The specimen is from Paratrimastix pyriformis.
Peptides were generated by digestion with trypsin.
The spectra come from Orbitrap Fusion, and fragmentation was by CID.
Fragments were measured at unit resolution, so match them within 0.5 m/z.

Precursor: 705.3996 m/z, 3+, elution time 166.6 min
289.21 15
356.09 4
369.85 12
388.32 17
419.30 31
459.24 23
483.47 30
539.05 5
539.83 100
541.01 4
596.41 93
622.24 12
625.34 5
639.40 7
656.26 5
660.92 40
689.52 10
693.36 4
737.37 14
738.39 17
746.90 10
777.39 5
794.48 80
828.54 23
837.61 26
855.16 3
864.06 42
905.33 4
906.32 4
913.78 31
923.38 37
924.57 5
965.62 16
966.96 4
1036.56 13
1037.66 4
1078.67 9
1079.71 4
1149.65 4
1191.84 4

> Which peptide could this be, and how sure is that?
  (tmt)-ALPNLVQLLEGDYAVNR, probability 0.99

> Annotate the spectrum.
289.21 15 y2
356.09 4 unknown
369.85 12 unknown
388.32 17 y3
419.30 31 b6^2+
459.24 23 y4
483.47 30 a3 or b7^2+
539.05 5 unknown
539.83 100 b8^2+
541.01 4 unknown
596.41 93 b9^2+
622.24 12 y5
625.34 5 b4
639.40 7 y11^2+
656.26 5 unknown
660.92 40 b10^2+
689.52 10 unknown
693.36 4 unknown
737.37 14 y6
738.39 17 b5
746.90 10 b12^2+
777.39 5 y7-NH3
794.48 80 y7
828.54 23 b13^2+
837.61 26 b6
855.16 3 b14-H2O^2+
864.06 42 b14^2+
905.33 4 unknown
906.32 4 unknown
913.78 31 b15^2+
923.38 37 y8
924.57 5 y8 isotope
965.62 16 b7
966.96 4 unknown
1036.56 13 y9
1037.66 4 y9 isotope
1078.67 9 b8
1079.71 4 b8 isotope
1149.65 4 y10
1191.84 4 b9

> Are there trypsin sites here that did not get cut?
No.